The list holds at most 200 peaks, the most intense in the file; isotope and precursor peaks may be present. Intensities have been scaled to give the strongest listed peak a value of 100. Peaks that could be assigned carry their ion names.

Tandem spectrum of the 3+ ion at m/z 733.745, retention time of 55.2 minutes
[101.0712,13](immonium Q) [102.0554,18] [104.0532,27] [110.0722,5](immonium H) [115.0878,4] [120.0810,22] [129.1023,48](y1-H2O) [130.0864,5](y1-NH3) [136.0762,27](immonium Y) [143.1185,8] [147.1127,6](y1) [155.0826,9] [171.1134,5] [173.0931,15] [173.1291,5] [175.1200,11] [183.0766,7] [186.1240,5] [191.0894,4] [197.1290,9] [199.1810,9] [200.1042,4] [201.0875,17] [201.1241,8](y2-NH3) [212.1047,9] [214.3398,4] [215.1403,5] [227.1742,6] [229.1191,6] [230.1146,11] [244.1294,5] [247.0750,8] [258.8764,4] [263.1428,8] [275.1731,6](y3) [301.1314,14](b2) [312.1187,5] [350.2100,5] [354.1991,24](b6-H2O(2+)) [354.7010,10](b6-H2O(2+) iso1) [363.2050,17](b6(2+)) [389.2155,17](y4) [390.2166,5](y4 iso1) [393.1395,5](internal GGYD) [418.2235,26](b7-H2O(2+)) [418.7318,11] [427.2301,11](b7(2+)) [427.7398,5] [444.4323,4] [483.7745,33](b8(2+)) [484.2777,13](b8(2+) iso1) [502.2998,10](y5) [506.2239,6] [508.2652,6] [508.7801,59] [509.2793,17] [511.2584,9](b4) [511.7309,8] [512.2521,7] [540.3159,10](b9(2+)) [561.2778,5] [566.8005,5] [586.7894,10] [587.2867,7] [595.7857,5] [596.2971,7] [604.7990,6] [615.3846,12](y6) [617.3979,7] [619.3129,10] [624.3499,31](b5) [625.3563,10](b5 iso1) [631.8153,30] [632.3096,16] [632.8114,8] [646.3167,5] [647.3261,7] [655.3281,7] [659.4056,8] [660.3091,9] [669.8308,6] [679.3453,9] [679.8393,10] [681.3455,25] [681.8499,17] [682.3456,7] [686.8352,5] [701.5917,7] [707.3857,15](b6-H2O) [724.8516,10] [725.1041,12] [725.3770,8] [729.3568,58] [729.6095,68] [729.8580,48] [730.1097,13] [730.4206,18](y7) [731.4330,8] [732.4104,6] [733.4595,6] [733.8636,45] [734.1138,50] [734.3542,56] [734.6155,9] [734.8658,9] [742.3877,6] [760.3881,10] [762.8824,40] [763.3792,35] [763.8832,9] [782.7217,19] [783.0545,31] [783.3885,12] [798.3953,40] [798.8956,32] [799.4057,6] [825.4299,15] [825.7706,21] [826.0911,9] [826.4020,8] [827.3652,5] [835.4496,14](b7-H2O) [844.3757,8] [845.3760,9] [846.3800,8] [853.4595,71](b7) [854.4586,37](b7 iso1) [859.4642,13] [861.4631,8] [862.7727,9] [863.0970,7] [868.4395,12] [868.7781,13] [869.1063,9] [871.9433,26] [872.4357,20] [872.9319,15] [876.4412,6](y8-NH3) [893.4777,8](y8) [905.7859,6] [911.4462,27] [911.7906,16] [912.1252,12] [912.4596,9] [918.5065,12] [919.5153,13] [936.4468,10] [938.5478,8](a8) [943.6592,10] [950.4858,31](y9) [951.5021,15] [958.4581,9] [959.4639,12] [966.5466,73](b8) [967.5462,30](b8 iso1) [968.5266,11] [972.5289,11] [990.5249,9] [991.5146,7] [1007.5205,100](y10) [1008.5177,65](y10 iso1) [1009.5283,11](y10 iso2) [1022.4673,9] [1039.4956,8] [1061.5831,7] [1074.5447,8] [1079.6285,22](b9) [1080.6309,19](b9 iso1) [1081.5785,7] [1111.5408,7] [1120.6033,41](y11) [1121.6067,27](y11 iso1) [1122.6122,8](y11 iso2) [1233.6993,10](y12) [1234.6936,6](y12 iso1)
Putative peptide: HYPLLTQLILGGYDLINGAK
Conf.: firm
Formula: C103H163N25O28
Calculated monoisotopic mass: 2198.2099 Da
Matched intensity: 37%
Cleavages seen: 16 of 19
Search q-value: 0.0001
From protein: Proteasome subunit beta (psmB, Q6LZD4)
Residues the ladder does not order: H1-Y2, P3-L4, G18-A19

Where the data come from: The study's record names Nitratidesulfovibrio vulgaris str. Hildenborough and Methanococcus maripaludis S2. Conditions of this sample: treatment: monoculture; material: whole cells; medium: CCMA medium, anaerobic, 37 °C; time: stationary phase. Peptides were produced with trypsin as the protease. Recorded with HCD fragmentation (instrument: Orbitrap Exploris 480).